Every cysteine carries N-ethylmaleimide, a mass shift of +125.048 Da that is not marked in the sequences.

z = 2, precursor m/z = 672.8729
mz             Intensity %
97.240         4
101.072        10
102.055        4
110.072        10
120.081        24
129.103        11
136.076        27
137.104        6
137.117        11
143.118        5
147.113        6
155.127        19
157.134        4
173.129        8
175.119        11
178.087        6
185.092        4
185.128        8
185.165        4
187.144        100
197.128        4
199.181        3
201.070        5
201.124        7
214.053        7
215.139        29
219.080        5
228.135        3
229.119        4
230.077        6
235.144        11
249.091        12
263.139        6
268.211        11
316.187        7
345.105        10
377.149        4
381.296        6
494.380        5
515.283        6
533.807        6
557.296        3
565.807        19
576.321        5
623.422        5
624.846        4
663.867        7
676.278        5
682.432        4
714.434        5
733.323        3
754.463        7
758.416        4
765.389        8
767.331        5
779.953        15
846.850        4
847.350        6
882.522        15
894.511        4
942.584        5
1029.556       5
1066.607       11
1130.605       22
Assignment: TITM[Oxidation]QMELLLK[Label:13C(6)15N(2)] [0.99]
PTMs: oxidation on M4 and a heavy SILAC label on K11
Molecular formula: C52[13C]6H105N11[15N]2O18S2
Mass error: +2.1 ppm
Matched intensity: 54%
Backbone bonds with an ion: 9 of 10
From protein: Programmed cell death protein 4 (Pdcd4, Q9VY91)
Location: 362-372
Species: Drosophila melanogaster
Stretches of unproven order: T1-I2
Assigned peaks:
- y1, 155.13
- y2, 268.21
- y3, 381.30
- y4, 494.38
- y5, 623.42
- y6, 754.46
- y7, 882.52
- y8, 1029.56
- y8^2, 515.28
- y9, 1130.61
- y9^2, 565.81
- b2, 215.14
- b3, 316.19
- y1-18, 137.12
- y9-64, 1066.61
- y9-64^2, 533.81
- y9-17^2, 557.30
- b2-18, 197.13
- a2, 187.14
- parent-18^2, 663.87
- int(TM[Oxidation]), 249.09
- int(TM[Oxidation]Q), 377.15
- Imm-Q, 101.07
- Imm-E, 102.06

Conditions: The sample material stems from Drosophila melanogaster. The sample: strain: S2R+; material: cells; silac mix: Hakai knockdown (heavy) vs lacZ control knockdown (light), forward. The proteins underwent trypsin digestion. Instrument and fragmentation method: Q Exactive Plus, HCD.